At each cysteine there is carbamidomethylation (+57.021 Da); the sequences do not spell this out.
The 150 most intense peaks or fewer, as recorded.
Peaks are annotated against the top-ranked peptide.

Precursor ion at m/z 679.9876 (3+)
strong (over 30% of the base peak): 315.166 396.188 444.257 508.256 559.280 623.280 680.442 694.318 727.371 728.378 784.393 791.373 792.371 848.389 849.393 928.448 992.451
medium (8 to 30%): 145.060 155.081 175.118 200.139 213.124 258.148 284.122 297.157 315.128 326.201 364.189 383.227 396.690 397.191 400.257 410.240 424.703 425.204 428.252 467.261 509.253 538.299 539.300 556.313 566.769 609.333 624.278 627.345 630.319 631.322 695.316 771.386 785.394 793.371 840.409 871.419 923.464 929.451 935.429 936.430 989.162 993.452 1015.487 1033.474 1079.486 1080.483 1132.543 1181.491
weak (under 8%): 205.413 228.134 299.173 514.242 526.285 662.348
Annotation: 175.118 (y1); 508.256 (y4); 623.280 (y5); 694.318 (y6); 791.373 (y7); 396.188 (y7++); 848.389 (y8); 424.703 (y8++); 935.429 (y9); 992.451 (y10); 1079.486 (y11); 145.060 (b2); 258.148 (b3); 315.166 (b4); 428.252 (b5); 556.313 (b7); 627.345 (b8); 771.386 (b10); 444.257 (y4-CH4SO); 559.280 (y5-CH4SO); 630.319 (y6-CH4SO); 727.371 (y7-CH4SO); 364.189 (y7-CH4SO++); 784.393 (y8-CH4SO); 928.448 (y10-CH4SO); 1015.487 (y11-CH4SO); 297.157 (b4-H2O); 410.240 (b5-H2O); 467.261 (b6-H2O); 538.299 (b7-H2O); 609.333 (b8-H2O); 840.409 (b11-H2O); 400.257 (a5); 155.081 (internal GP); 228.134 (internal GLG); 284.122 (internal PAD); 299.173 (internal GLGA); 396.690 (y7++ 13C); 397.191 (y7++ 13C2); 425.204 (y8++ 13C); 539.300 (b7-H2O 13C); 624.278 (y5 13C); 631.322 (y6-CH4SO 13C); 695.316 (y6 13C); 728.378 (y7-CH4SO 13C); 785.394 (y8-CH4SO 13C); 792.371 (y7 13C); 793.371 (y7 13C2); 849.393 (y8 13C); 929.451 (y10-CH4SO 13C); 936.430 (y9 13C); 993.452 (y10 13C); 1080.483 (y11 13C)
Best match: SGLGLGAASGSTSGSGPADSVM[+15.9949]R
Posterior probability: 0.99
PTMs: oxidation on M22 | Elemental formula: C80H136N26O34S | Calculated mass: 2036.9433 Da | Matched intensity: 84% | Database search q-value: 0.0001 | Protein's organism: Rattus norvegicus

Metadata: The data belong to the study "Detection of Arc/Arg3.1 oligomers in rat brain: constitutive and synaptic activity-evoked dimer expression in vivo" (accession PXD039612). The material is from Rattus norvegicus. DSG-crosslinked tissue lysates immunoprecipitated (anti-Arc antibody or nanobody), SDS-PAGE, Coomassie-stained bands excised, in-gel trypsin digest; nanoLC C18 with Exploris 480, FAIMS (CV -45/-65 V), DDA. The digestion used trypsin. The instrument was Orbitrap Exploris 480, and the fragmentation method was HCD.